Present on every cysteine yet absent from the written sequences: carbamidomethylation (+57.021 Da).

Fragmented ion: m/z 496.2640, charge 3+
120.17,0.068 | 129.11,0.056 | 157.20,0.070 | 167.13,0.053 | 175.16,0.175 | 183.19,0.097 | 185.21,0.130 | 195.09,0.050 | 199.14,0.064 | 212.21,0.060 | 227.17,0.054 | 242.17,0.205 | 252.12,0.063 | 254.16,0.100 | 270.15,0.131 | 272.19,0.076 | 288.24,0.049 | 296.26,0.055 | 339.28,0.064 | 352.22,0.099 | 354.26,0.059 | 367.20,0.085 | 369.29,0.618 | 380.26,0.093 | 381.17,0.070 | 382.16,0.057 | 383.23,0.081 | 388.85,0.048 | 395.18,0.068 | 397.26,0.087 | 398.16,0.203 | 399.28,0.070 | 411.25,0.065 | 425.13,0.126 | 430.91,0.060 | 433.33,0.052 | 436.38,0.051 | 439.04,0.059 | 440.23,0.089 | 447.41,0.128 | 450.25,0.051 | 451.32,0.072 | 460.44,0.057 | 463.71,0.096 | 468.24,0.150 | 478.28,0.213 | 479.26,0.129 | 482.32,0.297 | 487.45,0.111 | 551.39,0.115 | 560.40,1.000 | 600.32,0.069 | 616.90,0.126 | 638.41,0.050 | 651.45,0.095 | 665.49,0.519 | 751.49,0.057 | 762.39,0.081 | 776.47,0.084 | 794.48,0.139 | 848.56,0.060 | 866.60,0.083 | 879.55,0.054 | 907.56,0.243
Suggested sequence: SS(ph)LPRPSSILPPR, probability 70% or S(ph)SLPRPSSILPPR, probability 25%
Measured neutral mass: 1485.770 Da
Marked peaks for the first candidate:
120.17,0.068 (unassigned) | 129.11,0.056 (unassigned) | 157.20,0.070 (unassigned) | 167.13,0.053 (unassigned) | 175.16,0.175 (y1+) | 183.19,0.097 (unassigned) | 185.21,0.130 (unassigned) | 195.09,0.050 (unassigned) | 199.14,0.064 (unassigned) | 212.21,0.060 (unassigned) | 227.17,0.054 (a2+) | 242.17,0.205 (unassigned) | 252.12,0.063 (unassigned) | 254.16,0.100 (y2-H2O+) | 270.15,0.131 (b3-H3PO4+) | 272.19,0.076 (y2+) | 288.24,0.049 (unassigned) | 296.26,0.055 (unassigned) | 339.28,0.064 (unassigned) | 352.22,0.099 (y3-NH3+) | 354.26,0.059 (b7-H3PO4++) | 367.20,0.085 (b4-H3PO4+) | 369.29,0.618 (y3+) | 380.26,0.093 (unassigned) | 381.17,0.070 (unassigned) | 382.16,0.057 (unassigned) | 383.23,0.081 (unassigned) | 388.85,0.048 (unassigned) | 395.18,0.068 (unassigned) | 397.26,0.087 (unassigned) | 398.16,0.203 (unassigned) | 399.28,0.070 (unassigned) | 411.25,0.065 (unassigned) | 425.13,0.126 (unassigned) | 430.91,0.060 (unassigned) | 433.33,0.052 (unassigned) | 436.38,0.051 (unassigned) | 439.04,0.059 (unassigned) | 440.23,0.089 (unassigned) | 447.41,0.128 (unassigned) | 450.25,0.051 (unassigned) | 451.32,0.072 (unassigned) | 460.44,0.057 (unassigned) | 463.71,0.096 (prec-H3PO4+++) | 468.24,0.150 (unassigned) | 478.28,0.213 (unassigned) | 479.26,0.129 (unassigned) | 482.32,0.297 (y4+) | 487.45,0.111 (unassigned) | 551.39,0.115 (unassigned) | 560.40,1.000 (y10++) | 600.32,0.069 (unassigned) | 616.90,0.126 (y11++) | 638.41,0.050 (unassigned) | 651.45,0.095 (y12-H3PO4++) | 665.49,0.519 (y6-NH3+) | 751.49,0.057 (y7-H2O+) | 762.39,0.081 (unassigned) | 776.47,0.084 (unassigned) | 794.48,0.139 (b8-H3PO4+) | 848.56,0.060 (y8-H2O+) | 866.60,0.083 (y8+) | 879.55,0.054 (unassigned) | 907.56,0.243 (b9-H3PO4+)

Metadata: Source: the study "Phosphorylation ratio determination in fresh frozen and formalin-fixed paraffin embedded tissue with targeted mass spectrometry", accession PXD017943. The origin of the sample is Homo sapiens. Recorded for this sample: material: formalin-fixed paraffin-embedded brain tissue; clinical group: glioblastoma multiforme. Data were collected on Orbitrap Fusion Lumos. MS2 resolution: low (0.5 m/z tolerance).